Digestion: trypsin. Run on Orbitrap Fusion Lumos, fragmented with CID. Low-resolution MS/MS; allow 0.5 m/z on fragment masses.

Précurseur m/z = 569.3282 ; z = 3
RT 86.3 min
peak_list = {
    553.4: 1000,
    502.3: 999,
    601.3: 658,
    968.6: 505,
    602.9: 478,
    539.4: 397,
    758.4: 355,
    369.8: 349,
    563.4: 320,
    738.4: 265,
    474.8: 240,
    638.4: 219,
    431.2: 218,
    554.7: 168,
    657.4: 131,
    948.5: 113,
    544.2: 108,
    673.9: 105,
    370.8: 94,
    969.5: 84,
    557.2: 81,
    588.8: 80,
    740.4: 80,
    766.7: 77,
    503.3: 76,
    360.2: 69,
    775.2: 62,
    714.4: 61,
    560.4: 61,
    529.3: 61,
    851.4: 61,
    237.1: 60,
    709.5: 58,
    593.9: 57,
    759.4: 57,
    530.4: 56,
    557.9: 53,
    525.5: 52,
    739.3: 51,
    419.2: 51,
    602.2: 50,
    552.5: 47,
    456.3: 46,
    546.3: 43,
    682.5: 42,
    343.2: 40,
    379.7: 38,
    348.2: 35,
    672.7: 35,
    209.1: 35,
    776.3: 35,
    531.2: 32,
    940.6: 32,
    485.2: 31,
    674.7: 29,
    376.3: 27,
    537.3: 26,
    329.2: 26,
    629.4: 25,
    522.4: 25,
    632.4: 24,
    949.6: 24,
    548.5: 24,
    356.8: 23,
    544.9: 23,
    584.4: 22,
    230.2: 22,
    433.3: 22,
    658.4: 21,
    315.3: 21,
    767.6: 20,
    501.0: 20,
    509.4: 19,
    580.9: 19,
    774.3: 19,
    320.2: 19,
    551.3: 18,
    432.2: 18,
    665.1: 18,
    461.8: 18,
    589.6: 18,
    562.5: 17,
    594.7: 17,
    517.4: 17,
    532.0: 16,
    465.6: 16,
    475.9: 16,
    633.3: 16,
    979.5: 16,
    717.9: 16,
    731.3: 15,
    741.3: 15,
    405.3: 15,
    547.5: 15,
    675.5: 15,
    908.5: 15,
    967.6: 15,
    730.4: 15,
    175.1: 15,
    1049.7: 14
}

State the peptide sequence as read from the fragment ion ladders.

The uncharged mass of the precursor at m/z 569.3282 (3+) is 1704.963 Da.

Reading the y ions from the C-terminus, with water plus a proton (19.018) as the start:
y ion 360.2: +341.2 = a gap that this step does not resolve
y ion 431.2: +71.0 = A
y ion 502.3: +71.1 = A
y ion 601.3: +99.0 = V
y ion 738.4: +137.1 = H
y ion 851.4: +113.0 = L/I
y ion 948.5: +97.1 = P
How far from the last y ion to MH+? 757.5 = a gap that this step does not resolve

b ions, from the N-terminus, starting at a proton (1.007):
b2 529.3: +528.3 = a gap that could be L/I + W, after taking off the terminal +229.16
b3 657.4: +128.1 = Q
b4 758.4: +101.0 = T
b6 968.6: +210.2 = a gap that could be L/I + P

So far the sequence reads (528.3 Da)QTPLHVAA(341.2 Da), with masses in place of the unread parts. Leu and Ile weigh the same, so both are written L.

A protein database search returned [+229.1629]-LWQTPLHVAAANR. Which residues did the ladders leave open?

Gap 528.3 -> [+229.1629]-LW (528.326)
Gap 341.2 -> ANR (341.181)
Whole peptide: calculated 1704.963 Da, measured 1704.963.

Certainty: 0.99
Ion assignments:
a1 315.3
y3 360.2
y7++ 369.8
y4 431.2
y4 isotope 432.2
y9++ 474.8
y5 502.3
y5 isotope 503.3
y10++ 525.5
b2 529.3
b7-H2O++ 544.2
b7++ 553.4
p-H2O+++ 563.4
y6-NH3 584.4
y6 601.3
y6 isotope 602.2
b8++ 602.9
b9++ 638.4
b3 657.4
b3 isotope 658.4
y12++ 682.5
b11++ 709.5
y7 738.4
y7 isotope 739.3
b4-H2O 740.4
b4-H2O isotope 741.3
b4 758.4
b4 isotope 759.4
y8 851.4
y9 948.5
y9 isotope 949.6
b6 968.6
b6 isotope 969.5